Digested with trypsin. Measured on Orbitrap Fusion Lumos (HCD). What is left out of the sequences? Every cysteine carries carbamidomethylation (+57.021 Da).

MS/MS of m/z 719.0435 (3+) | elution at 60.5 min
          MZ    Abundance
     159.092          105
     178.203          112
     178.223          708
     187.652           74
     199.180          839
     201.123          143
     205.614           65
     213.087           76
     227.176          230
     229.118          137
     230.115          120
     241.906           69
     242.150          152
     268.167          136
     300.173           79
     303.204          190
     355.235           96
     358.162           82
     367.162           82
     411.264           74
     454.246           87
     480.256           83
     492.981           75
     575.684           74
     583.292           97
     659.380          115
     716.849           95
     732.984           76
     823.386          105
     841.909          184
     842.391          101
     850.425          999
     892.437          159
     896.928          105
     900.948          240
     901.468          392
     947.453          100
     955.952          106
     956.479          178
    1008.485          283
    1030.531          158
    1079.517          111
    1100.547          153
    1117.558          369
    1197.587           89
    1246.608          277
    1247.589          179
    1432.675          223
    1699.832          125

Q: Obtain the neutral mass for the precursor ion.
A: The calculation (m/z − 1.00728) × 3 returns 2154.109 Da.

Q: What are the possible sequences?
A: IIQTPGLWESENQNK(+114.04)GVK, very likely

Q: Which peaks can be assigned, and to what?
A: 159.092 [W immonium] | 199.180 [a2] | 227.176 [b2] | 230.115 [internal QT] | 242.150 [internal IQ] | 268.167 [internal PGL] | 300.173 [internal LW] | 303.204 [y3] | 355.235 [b3] | 454.246 [internal PGLW] | 583.292 [internal PGLWE] | 659.380 [y5] | 716.849 [y11++] | 841.909 [y14-NH3++] | 850.425 [y14++] | 892.437 [y15-NH3++] | 900.948 [y15++] | 956.479 [y16-NH3++] | 1030.531 [y8] | 1100.547 [y9-NH3] | 1117.558 [y9] | 1246.608 [y10] | 1432.675 [y11] | 1699.832 [y14]